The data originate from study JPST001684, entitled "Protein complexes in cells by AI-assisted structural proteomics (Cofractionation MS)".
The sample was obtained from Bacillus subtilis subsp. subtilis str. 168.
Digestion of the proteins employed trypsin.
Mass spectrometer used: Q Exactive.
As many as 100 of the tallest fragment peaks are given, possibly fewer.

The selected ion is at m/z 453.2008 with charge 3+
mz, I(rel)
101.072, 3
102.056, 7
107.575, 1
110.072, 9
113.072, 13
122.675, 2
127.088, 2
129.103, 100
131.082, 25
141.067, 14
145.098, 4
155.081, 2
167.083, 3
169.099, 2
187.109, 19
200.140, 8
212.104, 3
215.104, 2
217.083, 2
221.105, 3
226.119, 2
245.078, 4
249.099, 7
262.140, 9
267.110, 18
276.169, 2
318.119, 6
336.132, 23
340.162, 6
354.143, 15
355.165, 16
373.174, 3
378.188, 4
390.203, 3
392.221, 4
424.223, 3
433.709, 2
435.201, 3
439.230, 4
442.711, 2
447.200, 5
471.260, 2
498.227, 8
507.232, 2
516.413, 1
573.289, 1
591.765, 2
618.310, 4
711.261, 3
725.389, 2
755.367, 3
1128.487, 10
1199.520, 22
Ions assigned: [(262.140, "y2"), (390.203, "y3"), (618.310, "y5"), (755.367, "y6"), (378.188, "y6++"), (442.711, "y7++"), (507.232, "y8++"), (1128.487, "y9"), (1199.520, "y10"), (129.103, "y1-H2O"), (373.174, "y3-NH3"), (471.260, "y4-H2O"), (433.709, "y7-H2O++"), (498.227, "y8-H2O++"), (141.067, "b2-H2O"), (212.104, "b3-H2O"), (131.082, "a2"), (447.200, "precursor-H2O+++"), (101.072, "immonium Q"), (102.056, "immonium E"), (110.072, "immonium H")]
Proposed peptide: GTADEEHEVQDK (0.99)
Modified residues: none
Formula: C54H84N16O25
Theoretical neutral mass: 1356.5794 Da
Precursor error: +0.9 ppm
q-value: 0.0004
Observed mass: 1356.581 Da
Order not shown by the fragments: G1-T2, E8-V9, D11-K12